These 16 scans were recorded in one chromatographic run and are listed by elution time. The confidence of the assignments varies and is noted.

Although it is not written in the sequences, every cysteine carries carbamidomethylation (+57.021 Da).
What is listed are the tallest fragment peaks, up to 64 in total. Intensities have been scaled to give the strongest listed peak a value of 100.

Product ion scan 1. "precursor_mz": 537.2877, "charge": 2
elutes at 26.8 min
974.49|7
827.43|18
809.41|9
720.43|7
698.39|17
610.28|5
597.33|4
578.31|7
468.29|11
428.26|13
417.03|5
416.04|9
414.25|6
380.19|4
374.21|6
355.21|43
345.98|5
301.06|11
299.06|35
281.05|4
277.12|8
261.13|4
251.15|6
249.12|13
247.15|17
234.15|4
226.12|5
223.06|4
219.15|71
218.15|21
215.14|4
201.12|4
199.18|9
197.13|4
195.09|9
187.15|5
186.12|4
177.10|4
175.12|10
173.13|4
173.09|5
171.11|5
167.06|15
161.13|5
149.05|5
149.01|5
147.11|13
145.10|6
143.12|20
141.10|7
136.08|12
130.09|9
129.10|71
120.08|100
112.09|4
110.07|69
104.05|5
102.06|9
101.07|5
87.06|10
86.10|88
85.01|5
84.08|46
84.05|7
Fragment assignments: none made
Best candidate: none found

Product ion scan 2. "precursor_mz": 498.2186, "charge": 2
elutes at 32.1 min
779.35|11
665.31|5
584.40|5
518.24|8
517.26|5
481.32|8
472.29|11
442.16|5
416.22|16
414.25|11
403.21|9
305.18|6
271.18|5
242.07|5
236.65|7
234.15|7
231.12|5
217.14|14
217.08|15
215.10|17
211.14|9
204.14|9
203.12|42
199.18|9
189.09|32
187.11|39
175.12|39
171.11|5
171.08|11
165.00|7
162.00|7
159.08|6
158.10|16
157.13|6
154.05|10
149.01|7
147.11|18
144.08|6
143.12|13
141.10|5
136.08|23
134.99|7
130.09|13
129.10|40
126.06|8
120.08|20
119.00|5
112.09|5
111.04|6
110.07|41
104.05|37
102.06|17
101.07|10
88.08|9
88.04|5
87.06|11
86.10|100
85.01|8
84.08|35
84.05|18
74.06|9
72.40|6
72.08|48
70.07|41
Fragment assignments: 175.12 (y1), 403.21 (y3), 518.24 (y4), 665.31 (y5), 779.35 (y6), 217.08 (b2), 189.09 (a2), 70.07 (immonium P), 84.05 (immonium E-H2O), 87.06 (immonium N), 102.06 (immonium E), 104.05 (immonium M), 112.09 (immonium R-NH3), 120.08 (immonium F)
Best candidate: SENFS(+27.99)PMR
Chance of being right: 75%
Next best: something unlisted - 25%

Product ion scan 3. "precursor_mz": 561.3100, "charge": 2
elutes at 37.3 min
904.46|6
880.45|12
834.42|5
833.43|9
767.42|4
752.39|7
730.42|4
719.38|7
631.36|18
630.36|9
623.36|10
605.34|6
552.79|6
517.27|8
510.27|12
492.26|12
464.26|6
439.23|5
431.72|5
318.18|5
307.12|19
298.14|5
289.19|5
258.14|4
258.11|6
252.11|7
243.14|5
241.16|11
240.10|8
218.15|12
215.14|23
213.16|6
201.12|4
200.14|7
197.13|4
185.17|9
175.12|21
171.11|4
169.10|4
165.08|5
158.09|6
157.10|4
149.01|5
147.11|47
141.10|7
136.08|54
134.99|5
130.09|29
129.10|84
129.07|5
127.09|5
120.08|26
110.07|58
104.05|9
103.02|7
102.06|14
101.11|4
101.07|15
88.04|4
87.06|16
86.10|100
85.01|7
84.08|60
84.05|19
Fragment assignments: 147.11 (y1), 218.15 (y2), 289.19 (y3), 517.27 (y5), 630.36 (y6), 767.42 (y7), 241.16 (b2), 492.26 (b4), 605.34 (b5), 719.38 (b6), 833.43 (b7), 904.46 (b8), 129.10 (y1-H2O), 130.09 (y1-NH3), 200.14 (y2-H2O), 201.12 (y2-NH3), 213.16 (a2), 464.26 (a4), 552.79 (precursor-NH3^2), 84.08 (immonium K-NH3), 86.10 (immonium L/I), 87.06 (immonium N), 101.11 (immonium K), 110.07 (immonium H)
Best candidate: (+27.99)-IVNHLNNAAK
Chance of being right: 85%
Next best: something unlisted - 15%

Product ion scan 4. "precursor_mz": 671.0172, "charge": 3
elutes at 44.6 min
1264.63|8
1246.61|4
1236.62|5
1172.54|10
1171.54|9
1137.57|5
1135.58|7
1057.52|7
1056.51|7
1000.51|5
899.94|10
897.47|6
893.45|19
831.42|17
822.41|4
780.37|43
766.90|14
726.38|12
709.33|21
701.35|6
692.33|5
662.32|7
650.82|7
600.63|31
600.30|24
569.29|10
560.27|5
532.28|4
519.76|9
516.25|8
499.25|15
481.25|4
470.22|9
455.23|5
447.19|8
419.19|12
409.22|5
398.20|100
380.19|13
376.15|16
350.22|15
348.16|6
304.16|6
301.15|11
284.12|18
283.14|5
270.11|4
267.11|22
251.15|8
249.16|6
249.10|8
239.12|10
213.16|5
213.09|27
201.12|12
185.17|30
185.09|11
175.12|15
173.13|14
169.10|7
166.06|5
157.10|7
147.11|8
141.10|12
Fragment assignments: 147.11 (y1), 301.15 (y3), 398.20 (y4), 499.25 (y5), 662.32 (y6), 766.90 (y14^2), 831.42 (y15^2), 899.94 (y16^2), 600.30 (y16^3), 213.16 (b2), 350.22 (b3), 283.14 (y3-H2O), 284.12 (y3-NH3), 380.19 (y4-H2O), 481.25 (y5-H2O), 822.41 (y15-H2O^2), 185.17 (a2), 600.63 (y16^3 iso1)
Best candidate: VIHESSNLRDVVYTPD(-18.01)GK
Chance of being right: 40%
Next best: something unlisted - 60%

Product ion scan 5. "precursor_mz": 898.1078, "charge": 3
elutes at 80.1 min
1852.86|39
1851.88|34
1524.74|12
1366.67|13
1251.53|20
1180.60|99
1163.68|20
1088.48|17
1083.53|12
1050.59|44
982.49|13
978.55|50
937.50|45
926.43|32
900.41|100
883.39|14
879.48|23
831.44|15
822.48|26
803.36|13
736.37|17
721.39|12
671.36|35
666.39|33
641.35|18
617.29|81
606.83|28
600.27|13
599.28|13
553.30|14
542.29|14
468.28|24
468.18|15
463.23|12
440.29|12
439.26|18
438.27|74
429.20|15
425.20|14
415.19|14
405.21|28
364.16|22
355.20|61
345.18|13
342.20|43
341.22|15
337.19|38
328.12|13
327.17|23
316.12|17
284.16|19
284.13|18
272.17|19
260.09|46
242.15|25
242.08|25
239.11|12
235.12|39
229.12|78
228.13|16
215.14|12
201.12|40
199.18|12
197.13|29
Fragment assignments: 463.23 (y7^2), 982.49 (y8), 1083.53 (y9), 1180.60 (y10), 1366.67 (y11), 1524.74 (y13), 1851.88 (y16), 926.43 (y16^2), 260.09 (b3), 937.50 (b10), 242.08 (b3-H2O)
Best candidate: GDSLPVSAIPDDGTWPTGTTQYEKR picked at isotope +1
Chance of being right: 90%

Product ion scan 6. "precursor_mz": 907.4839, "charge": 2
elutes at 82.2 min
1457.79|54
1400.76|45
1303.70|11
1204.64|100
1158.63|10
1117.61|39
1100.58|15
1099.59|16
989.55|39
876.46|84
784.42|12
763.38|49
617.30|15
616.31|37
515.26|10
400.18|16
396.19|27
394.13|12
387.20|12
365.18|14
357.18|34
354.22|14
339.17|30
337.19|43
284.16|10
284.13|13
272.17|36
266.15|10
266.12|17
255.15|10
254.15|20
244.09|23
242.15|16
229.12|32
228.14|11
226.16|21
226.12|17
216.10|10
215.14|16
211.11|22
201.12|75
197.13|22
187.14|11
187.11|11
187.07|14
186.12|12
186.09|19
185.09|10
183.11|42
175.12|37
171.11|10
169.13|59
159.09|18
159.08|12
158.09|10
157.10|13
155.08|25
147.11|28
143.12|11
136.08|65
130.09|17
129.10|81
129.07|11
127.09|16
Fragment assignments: 175.12 (y1), 272.17 (y2), 387.20 (y3), 515.26 (y4), 616.31 (y5), 763.38 (y6), 876.46 (y7), 989.55 (y8), 1117.61 (y9), 1204.64 (y10), 1303.70 (y11), 1400.76 (y12), 1457.79 (y13), 229.12 (b2), 357.18 (b3), 158.09 (y1-NH3), 255.15 (y2-NH3), 1099.59 (y9-H2O), 1100.58 (y9-NH3), 784.42 (y14-H2O^2), 211.11 (b2-H2O), 339.17 (b3-H2O), 396.19 (b4-H2O), 201.12 (a2), 127.09 (GP-CO internal), 155.08 (GP internal), 169.13 (PV-CO internal), 186.09 (QG internal), 187.11 (VS internal), 197.13 (PV internal), 216.10 (SQ internal), 228.14 (VQ internal), 242.15 (QI internal), 244.09 (QS(+27.99) internal), 254.15 (GPV internal), 266.15 (PVS-H2O internal), 284.16 (PVS internal)
Best candidate: EVQGPVSQILFTQS(+27.99)PR
Chance of being right: 90%

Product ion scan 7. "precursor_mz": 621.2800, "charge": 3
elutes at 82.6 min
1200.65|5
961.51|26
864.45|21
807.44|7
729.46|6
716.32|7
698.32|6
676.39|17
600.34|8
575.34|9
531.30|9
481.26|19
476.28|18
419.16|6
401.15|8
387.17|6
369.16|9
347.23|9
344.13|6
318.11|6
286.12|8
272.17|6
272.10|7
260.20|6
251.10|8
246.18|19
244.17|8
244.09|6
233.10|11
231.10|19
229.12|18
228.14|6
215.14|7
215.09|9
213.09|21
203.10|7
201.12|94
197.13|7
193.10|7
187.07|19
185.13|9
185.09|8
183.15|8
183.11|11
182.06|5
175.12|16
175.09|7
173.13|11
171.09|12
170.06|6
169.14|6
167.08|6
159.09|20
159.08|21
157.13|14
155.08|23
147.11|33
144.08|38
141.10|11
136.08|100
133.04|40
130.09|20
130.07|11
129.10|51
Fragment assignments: 147.11 (y1), 246.18 (y2), 476.28 (y4), 575.34 (y5), 676.39 (y6), 807.44 (y7), 864.45 (y8), 961.51 (y9), 481.26 (y9^2), 187.07 (b2), 318.11 (b3), 419.16 (b4), 129.10 (y1-H2O), 130.09 (y1-NH3), 401.15 (b4-H2O), 159.08 (a2), 387.17 (PGMT internal), 136.08 (immonium Y)
Best candidate: DAMTEMGYPGMTVTEVK picked at isotope +2
Chance of being right: 90%

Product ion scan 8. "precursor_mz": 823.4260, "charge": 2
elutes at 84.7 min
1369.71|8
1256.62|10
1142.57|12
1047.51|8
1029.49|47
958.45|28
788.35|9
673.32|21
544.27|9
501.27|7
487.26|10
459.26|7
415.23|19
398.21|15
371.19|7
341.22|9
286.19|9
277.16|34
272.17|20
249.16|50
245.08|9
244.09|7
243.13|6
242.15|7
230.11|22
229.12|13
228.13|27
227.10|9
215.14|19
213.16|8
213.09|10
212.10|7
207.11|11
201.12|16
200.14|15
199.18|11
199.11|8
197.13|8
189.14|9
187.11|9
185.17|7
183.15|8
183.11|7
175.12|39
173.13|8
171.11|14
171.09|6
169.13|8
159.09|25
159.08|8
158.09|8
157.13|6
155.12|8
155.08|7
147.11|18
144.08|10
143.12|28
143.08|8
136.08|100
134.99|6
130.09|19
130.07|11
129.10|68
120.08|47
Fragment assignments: 175.12 (y1), 415.23 (y3), 544.27 (y4), 673.32 (y5), 788.35 (y6), 958.45 (y8), 1029.49 (y9), 1142.57 (y10), 1256.62 (y11), 1369.71 (y12), 277.16 (b2), 158.09 (y1-NH3), 398.21 (y3-NH3), 487.26 (b4-NH3), 249.16 (a2), 143.12 (GI-CO internal), 171.11 (GI internal), 199.11 (EP-CO internal), 200.14 (LN-CO internal), 201.12 (ID-CO internal), 227.10 (EP internal), 228.13 (LN internal), 229.12 (ID internal), 242.15 (IAG internal), 245.08 (DE internal), 341.22 (LLN internal), 136.08 (immonium Y)
Best candidate: YLLNIAGIDEEPE(+14.02)R
Chance of being right: 85%
Next best: something unlisted - 15%

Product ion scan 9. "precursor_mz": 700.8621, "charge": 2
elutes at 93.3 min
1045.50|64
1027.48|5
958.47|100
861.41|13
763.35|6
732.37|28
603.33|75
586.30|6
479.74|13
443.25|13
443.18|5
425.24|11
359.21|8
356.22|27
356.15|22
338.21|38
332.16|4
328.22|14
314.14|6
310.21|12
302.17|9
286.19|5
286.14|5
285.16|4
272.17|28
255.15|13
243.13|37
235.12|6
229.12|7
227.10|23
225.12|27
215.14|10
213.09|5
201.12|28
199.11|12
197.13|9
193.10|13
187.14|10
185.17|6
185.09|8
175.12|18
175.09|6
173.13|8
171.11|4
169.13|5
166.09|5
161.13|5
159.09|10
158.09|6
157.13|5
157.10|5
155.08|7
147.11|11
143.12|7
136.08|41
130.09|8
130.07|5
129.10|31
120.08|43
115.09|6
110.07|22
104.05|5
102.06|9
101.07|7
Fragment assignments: 175.12 (y1), 272.17 (y2), 359.21 (y3), 603.33 (y5), 732.37 (y6), 861.41 (y7), 958.47 (y8), 479.74 (y8^2), 1045.50 (y9), 243.13 (b2), 356.22 (b3), 443.25 (b4), 158.09 (y1-NH3), 255.15 (y2-NH3), 586.30 (y5-NH3), 1027.48 (y9-H2O), 225.12 (b2-H2O), 338.21 (b3-H2O), 425.24 (b4-H2O), 215.14 (a2), 328.22 (a3), 157.10 (SP-CO internal), 173.13 (IS-CO internal), 185.09 (SP internal), 199.11 (PE-CO internal), 201.12 (IS internal), 227.10 (PE internal), 302.17 (TIS internal), 314.14 (SPE internal), 332.16 (PFS internal), 356.15 (PEE internal), 443.18 (SPEE internal), 102.06 (immonium E), 120.08 (immonium F)
Best candidate: (+27.99)-ITISPEEPFSPR
Chance of being right: 80%
Next best: IT(+27.99)ISPEEPFSPR - 10%; something unlisted - 10%
The fragments leave the site open.

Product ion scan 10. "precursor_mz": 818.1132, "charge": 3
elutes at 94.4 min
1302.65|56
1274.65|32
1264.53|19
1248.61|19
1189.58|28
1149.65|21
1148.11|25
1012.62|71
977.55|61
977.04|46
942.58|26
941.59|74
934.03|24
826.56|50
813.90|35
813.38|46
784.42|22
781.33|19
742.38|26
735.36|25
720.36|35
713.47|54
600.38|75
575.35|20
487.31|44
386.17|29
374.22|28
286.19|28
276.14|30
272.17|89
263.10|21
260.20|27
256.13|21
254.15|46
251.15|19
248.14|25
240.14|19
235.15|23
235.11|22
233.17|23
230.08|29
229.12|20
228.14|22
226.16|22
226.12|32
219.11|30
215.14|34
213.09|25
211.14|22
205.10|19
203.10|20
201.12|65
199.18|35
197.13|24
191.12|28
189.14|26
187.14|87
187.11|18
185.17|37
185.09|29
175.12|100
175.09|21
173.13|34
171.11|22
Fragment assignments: 175.12 (y1), 374.22 (y4), 487.31 (y5), 600.38 (y6), 713.47 (y7), 826.56 (y8), 941.59 (y9), 1012.62 (y10), 1149.65 (y11), 575.35 (y11^2), 977.04 (y18^2), 1148.11 (y21^2), 386.17 (b4), 1189.58 (b11), 1302.65 (b12), 720.36 (b13^2), 813.38 (b15^2), 1274.65 (a12)
Best candidate: GVNDISGNREFLHADLLLLAAGR picked at isotope +1
Chance of being right: 99%

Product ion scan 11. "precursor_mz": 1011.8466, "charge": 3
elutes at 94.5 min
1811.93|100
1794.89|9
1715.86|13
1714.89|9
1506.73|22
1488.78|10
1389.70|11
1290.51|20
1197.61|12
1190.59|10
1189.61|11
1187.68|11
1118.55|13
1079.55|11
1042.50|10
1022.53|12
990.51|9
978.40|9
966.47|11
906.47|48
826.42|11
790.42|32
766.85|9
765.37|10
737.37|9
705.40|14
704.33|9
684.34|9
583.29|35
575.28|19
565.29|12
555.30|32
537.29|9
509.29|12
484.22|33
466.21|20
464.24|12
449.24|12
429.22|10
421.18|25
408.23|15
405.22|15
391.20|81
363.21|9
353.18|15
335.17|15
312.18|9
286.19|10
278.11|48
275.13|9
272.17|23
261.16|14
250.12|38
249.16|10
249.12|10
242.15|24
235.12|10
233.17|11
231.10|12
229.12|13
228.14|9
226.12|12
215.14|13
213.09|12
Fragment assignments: 312.18 (y2), 449.24 (y3), 790.42 (y6), 1118.55 (y9), 1189.61 (y10), 1389.70 (y12), 1488.78 (y13), 1714.89 (y15), 1811.93 (y16), 906.47 (y16^2), 1197.61 (y22^2), 278.11 (b2), 391.20 (b3), 1794.89 (y16-NH3), 250.12 (a2), 363.21 (a3), 353.18 (TPGP internal), 429.22 (PTMV internal), 484.22 (PGPTM internal), 583.29 (PGPTMV internal)
Best candidate: NYLFTPGPTMVPPEVSLAEAQPMIHHR picked at isotope +1
Chance of being right: 90%

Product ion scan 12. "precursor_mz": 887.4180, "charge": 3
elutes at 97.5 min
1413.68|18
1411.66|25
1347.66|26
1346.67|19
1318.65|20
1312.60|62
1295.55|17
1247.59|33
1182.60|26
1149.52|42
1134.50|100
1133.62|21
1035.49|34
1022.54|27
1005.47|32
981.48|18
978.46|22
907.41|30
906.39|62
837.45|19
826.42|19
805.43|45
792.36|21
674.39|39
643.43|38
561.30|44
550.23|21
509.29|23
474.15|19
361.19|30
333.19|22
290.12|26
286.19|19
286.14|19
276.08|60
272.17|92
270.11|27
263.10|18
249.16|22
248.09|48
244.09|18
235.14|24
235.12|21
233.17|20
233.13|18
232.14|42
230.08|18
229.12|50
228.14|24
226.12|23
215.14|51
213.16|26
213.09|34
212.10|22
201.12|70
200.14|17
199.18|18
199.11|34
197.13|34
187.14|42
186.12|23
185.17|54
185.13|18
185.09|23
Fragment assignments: 232.14 (y2), 361.19 (y3), 561.30 (y5), 674.39 (y6), 805.43 (y7), 1149.52 (y10), 1312.60 (y11), 1411.66 (y12), 550.23 (b4), 792.36 (b6), 906.39 (b7), 1005.47 (b8), 1134.50 (b9), 1247.59 (b10), 1346.67 (b11), 1295.55 (y11-NH3), 286.14 (VEG internal), 1347.66 (b11 iso1)
Best candidate: YRDDIENVELVYDNDMITVEGR picked at isotope +2
Chance of being right: 99%

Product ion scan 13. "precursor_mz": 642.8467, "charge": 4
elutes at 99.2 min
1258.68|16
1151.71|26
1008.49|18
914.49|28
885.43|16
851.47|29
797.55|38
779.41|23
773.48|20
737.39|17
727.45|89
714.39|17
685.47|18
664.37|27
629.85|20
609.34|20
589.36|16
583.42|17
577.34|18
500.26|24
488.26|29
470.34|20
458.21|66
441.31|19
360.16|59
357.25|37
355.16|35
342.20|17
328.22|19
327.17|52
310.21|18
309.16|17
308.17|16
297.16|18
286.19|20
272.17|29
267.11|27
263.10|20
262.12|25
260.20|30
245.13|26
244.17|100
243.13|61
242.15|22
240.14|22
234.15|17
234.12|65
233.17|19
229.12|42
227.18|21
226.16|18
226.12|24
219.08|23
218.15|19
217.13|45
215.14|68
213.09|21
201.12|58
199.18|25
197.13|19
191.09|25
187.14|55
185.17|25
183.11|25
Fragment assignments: 260.20 (y2), 187.14 (y3^2), 589.36 (y5), 773.48 (y7), 1258.68 (y11), 629.85 (y11^2), 609.34 (b5), 851.47 (b7)
Best candidate: KIHETLEPFDVSFNHAISELLK picked at isotope +1
Chance of being right: 90%

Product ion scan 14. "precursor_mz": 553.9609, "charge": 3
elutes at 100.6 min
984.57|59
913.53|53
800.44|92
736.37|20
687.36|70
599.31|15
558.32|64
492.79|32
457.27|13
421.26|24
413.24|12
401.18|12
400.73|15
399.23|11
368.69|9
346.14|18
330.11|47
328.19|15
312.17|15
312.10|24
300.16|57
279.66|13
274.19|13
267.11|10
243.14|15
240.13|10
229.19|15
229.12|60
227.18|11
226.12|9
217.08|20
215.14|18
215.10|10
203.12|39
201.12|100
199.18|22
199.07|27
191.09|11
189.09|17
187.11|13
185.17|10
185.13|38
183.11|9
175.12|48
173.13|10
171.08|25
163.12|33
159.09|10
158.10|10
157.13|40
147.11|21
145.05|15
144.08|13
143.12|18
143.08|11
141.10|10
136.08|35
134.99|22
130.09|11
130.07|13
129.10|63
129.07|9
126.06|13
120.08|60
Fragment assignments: 175.12 (y1), 274.19 (y2), 421.26 (y3), 558.32 (y4), 279.66 (y4^2), 687.36 (y5), 800.44 (y6), 400.73 (y6^2), 913.53 (y7), 457.27 (y7^2), 984.57 (y8), 492.79 (y8^2), 217.08 (b2), 199.07 (b2-H2O), 330.11 (b3-H2O), 189.09 (a2), 157.13 (IA-CO internal), 185.13 (IA internal), 187.11 (VD-CO internal), 199.18 (LL-CO internal), 201.12 (DI-CO internal), 215.10 (VD internal), 215.14 (LE-CO internal), 227.18 (LL internal), 229.12 (DI internal), 243.14 (LE internal), 267.11 (EH internal), 300.16 (DIA internal), 328.19 (VDI internal), 346.14 (MVD internal), 399.23 (VDIA internal), 413.24 (DIAL internal), 120.08 (immonium F)
Best candidate: ESMVDIALLEHFVR picked at isotope +1
Chance of being right: 99%

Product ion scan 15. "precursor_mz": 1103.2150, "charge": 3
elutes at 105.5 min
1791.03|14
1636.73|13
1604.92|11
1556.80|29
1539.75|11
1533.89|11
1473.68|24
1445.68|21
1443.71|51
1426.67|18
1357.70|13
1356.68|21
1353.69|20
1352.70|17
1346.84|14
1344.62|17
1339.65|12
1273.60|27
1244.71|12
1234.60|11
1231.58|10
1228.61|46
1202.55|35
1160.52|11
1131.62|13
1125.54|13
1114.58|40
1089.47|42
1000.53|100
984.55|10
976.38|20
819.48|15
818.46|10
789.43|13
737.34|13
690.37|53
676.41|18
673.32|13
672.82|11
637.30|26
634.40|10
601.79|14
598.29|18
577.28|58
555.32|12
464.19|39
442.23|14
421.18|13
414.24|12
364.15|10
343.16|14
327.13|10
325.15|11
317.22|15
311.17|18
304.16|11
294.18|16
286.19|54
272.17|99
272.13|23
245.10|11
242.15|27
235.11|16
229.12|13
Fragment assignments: 304.16 (y2), 464.19 (y3), 577.28 (y4), 690.37 (y5), 789.43 (y6), 1000.53 (y8), 1114.58 (y9), 1228.61 (y10), 1356.68 (y11), 1443.71 (y12), 1556.80 (y13), 976.38 (b9), 1089.47 (b10), 1202.55 (b11), 601.79 (b11^2), 1273.60 (b12), 637.30 (b12^2), 1344.62 (b13), 672.82 (b13^2), 1473.68 (b14), 737.34 (b14^2), 1636.73 (b15), 1339.65 (y11-NH3), 1426.67 (y12-NH3), 1539.75 (y13-NH3), 1445.68 (a14), 311.17 (PNV internal), 364.15 (AEY internal), 673.32 (b13^2 iso1)
Best candidate: GMSATHDEFLLAAEYILSQNNPNVILCER picked at isotope +2
Chance of being right: 99%

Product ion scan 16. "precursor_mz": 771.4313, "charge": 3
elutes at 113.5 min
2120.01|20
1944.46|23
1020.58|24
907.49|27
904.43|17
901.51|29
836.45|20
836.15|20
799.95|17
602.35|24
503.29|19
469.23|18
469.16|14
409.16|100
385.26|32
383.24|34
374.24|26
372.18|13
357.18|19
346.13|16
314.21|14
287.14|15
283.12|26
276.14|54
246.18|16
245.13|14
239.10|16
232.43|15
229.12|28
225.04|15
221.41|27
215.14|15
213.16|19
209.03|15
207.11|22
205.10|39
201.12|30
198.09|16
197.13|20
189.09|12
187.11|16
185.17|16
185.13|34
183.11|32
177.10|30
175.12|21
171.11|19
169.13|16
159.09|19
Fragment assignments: 246.18 (y2), 374.24 (y3), 503.29 (y4), 602.35 (y5), 836.45 (y7), 907.49 (y8), 1020.58 (y9), 205.10 (b2), 276.14 (b3), 177.10 (a2), 287.14 (GSAA internal), 357.18 (VEQ internal)
Best candidate: GFAIGSAALTAM(+15.99)ALIASFVEQVK picked at isotope +1
Chance of being right: 90%

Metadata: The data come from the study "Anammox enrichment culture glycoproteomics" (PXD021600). Species in the dataset: Candidatus Kuenenia stuttgartensis and Candidatus Brocadia sapporoensis. Sample conditions: material: enrichment culture biomass. Protein digestion was performed with trypsin. MS instrument: Q Exactive | fragmentation: HCD.